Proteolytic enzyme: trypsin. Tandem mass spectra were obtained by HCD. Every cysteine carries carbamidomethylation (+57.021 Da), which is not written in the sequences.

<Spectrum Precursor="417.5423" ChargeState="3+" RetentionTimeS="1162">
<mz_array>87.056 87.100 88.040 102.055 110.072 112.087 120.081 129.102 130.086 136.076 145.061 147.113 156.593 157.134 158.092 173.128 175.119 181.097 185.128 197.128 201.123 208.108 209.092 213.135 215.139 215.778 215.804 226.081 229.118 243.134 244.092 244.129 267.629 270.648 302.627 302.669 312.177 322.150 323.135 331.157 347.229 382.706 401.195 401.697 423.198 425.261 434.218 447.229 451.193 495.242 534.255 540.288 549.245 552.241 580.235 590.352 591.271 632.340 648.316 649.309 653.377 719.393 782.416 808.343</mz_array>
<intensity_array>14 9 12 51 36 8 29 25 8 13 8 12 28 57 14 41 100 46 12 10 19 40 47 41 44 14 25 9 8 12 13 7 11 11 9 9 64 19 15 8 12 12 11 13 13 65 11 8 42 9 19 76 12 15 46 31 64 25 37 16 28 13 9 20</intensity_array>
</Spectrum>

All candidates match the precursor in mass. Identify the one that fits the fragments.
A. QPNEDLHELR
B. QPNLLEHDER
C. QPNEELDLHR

Candidate C, QPNEELDLHR.

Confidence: confident, 99%
Explained peaks: {"y1": 175.119, "y4": 540.288, "y3": 425.261, "y2": 312.177, "E immonium": 102.055, "b2-NH3": 209.092, "b5-H2O": 580.235, "int. EL-CO": 215.139, "b4-H2O": 451.193, "y3²⁺": 213.135, "b2-H2O": 208.108, "H immonium": 110.072, "y2²⁺": 156.593, "y5": 653.377, "b7-H2O": 808.343, "b3-H2O": 322.150, "int. LD-CO": 201.123, "b3-NH3": 323.135, "y1-NH3": 158.092, "N immonium": 87.056, "int. NE": 244.092, "y6-H2O²⁺": 382.706, "int. EL": 243.134, "D immonium": 88.040, "y4²⁺": 270.648, "y6": 782.416, "int. NE-H2O": 226.081, "R-NH3 immonium": 112.087, "y7-H2O²⁺": 447.229, "int. LD": 229.118}